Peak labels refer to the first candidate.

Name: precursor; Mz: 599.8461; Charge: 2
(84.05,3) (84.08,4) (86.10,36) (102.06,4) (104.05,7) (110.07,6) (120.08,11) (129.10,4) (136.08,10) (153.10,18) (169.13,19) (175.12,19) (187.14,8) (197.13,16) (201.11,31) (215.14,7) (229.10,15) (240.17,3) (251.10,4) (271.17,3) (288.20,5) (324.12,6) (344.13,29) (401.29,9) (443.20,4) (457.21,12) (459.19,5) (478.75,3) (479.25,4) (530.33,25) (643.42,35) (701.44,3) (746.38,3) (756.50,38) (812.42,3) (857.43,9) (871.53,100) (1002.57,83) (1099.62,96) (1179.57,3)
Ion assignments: 175.12: y1 | 288.20: y2 | 401.29: y3 | 530.33: y4 | 643.42: y5 | 756.50: y6 | 871.53: y7 | 1002.57: y8 | 1099.62: y9 | 197.13: b2 | 443.20: b4 | 271.17: y2-NH3 | 169.13: a2 | 201.11: internal PM-CO | 229.10: internal PM | 344.13: internal PMD | 457.21: internal PMDL | 84.05: imm(E-H2O) | 86.10: imm(L/I) | 102.06: imm(E) | 104.05: imm(M)
Candidate: VPMDLLELIR
Estimated confidence: 0.99
Also possible: -
Theoretical neutral mass: 1197.6791 Da; Explained intensity: 84%; Backbone bonds with an ion: 9 of 9; Observed mass: 1197.678 Da; Order taken from the database: none

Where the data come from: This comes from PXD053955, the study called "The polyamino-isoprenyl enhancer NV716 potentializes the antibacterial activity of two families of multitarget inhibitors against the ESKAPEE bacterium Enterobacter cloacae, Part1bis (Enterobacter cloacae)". The specimen is from Enterobacter cloacae. Conditions of this sample: strain: ATCC 23355; material: cell lysate; extract: streptavidin enrichment of click-labelled proteins. Proteins were cut into peptides with trypsin. Spectra from Q Exactive Plus. Charge deconvolution was applied to those fragments whose charge was readable.